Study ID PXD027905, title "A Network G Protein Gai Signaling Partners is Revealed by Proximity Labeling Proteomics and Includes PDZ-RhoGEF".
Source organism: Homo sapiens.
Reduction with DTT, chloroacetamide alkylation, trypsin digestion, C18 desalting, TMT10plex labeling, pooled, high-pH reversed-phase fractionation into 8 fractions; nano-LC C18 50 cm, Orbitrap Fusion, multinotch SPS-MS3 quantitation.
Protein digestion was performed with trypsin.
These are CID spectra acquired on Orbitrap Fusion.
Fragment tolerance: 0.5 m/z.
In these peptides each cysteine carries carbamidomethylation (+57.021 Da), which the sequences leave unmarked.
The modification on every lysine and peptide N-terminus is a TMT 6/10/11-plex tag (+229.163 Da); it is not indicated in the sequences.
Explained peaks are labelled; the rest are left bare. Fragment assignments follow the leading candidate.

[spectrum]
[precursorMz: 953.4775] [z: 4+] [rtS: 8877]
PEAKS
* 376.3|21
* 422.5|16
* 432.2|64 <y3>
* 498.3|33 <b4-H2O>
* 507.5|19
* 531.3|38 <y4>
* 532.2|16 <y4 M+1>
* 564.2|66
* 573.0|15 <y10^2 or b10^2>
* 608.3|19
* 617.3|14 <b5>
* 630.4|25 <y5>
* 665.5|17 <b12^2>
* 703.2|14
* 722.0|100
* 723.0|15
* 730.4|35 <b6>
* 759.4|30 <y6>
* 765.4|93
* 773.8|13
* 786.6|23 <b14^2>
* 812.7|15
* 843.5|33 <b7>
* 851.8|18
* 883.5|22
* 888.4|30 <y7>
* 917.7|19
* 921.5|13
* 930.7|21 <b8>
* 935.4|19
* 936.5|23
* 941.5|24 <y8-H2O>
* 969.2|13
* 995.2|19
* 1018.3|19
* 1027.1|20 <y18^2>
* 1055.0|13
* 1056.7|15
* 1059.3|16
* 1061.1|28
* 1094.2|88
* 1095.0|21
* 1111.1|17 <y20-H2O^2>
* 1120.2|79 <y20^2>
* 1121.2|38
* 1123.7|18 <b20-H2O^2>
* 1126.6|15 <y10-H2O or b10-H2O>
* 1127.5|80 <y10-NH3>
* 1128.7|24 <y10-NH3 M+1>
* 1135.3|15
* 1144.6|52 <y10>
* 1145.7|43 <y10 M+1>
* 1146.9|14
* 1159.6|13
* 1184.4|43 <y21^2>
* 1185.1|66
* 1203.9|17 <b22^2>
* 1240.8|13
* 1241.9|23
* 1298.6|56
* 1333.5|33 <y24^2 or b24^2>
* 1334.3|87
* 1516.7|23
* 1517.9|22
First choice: ASGATILSTLANLEGEETFEAAM[+15.9949]LGQAEEVVQER selected as M+1
Certainty: tentative
Other candidates: ASGATILSTLAN[+0.9840]LEGEETFEAAM[+15.9949]LGQAEEVVQER (speculative)
The 1 Da shift has two readings: isotope or deamidation.
Neutral mass: 3809.881 Da (M+1 peak)